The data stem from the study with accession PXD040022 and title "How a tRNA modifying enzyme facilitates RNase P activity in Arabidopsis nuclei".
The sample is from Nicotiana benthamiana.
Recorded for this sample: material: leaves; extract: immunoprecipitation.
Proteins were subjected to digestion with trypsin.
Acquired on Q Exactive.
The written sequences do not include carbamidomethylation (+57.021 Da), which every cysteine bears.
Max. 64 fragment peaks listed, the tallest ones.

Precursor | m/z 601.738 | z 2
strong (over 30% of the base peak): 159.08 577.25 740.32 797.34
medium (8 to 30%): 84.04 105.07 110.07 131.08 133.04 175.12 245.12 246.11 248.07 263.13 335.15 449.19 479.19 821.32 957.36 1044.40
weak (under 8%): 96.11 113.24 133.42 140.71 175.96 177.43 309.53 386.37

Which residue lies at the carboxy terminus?
R = arginine.

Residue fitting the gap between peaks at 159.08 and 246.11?
A difference of 87.03 is observed; it matches serine (S), residue mass 87.03.

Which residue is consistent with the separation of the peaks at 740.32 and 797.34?
A gap of 57.02 fits glycine (G), residue mass 57.02.

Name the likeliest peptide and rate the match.
TGSCGYGANCR, probability 0.99

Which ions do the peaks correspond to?
* 131.08 = a2
* 133.04 = C(cam) immonium
* 159.08 = b2
* 175.12 = y1
* 246.11 = b3
* 248.07 = int SC
* 335.15 = y2
* 449.19 = y3
* 479.19 = y8^2
* 577.25 = y5
* 740.32 = y6
* 797.34 = y7
* 957.36 = y8
* 1044.40 = y9